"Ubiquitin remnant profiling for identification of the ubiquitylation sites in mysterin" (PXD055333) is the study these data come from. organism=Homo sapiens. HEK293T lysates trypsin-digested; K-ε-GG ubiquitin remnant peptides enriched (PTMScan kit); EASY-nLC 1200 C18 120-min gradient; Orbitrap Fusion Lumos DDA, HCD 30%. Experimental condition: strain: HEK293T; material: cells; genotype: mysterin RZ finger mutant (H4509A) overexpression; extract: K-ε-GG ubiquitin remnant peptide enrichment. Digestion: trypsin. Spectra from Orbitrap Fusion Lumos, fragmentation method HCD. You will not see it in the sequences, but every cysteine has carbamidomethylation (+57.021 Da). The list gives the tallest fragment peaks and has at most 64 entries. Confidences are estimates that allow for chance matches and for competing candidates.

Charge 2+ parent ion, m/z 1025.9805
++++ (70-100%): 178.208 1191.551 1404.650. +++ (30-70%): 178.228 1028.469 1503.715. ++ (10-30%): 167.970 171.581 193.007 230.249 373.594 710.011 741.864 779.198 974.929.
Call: AAEEFVNVYYTTMDK[GG]R
Confidence: probable, 90%
Chemical formula: C90H135N23O30S
Mass error: -0.1 ppm
Source protein: NTF2-related export protein 1 (NXT1, Q9UKK6)
Location: 16-31
Species: Homo sapiens
Fragment assignments: 1028.469 [y7], 1191.551 [y8], 1404.650 [y10], 1503.715 [y11]